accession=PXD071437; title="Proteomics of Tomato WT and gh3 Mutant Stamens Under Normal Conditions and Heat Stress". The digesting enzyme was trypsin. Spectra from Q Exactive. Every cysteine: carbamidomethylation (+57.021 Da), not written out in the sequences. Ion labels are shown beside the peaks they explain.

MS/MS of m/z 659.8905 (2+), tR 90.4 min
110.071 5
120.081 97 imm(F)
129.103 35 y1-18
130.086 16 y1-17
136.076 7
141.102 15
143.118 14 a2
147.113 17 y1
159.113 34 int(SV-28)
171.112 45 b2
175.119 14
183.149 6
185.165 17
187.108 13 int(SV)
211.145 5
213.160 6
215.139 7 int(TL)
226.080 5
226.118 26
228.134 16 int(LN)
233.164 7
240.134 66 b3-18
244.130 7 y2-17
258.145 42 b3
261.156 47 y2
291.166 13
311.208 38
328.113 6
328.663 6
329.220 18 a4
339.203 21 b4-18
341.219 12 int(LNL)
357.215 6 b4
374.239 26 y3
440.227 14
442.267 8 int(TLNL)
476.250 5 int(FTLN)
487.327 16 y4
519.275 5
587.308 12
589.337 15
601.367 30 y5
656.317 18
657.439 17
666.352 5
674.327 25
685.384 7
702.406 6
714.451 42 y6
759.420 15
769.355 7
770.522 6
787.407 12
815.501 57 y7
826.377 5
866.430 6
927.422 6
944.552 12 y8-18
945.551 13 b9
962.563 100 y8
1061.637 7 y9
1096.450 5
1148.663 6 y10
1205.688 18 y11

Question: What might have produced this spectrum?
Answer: LGSVFTLNLLNK, near certain, 99%
Looks chimeric with: RAPDFSLFDTCFDLSGK, charge 3, m/z 659.31; its peaks: 291.166 y3, 440.227 b4, 519.275 y5, 674.327 b6, 787.407 b7, 826.377 y7, 927.422 y8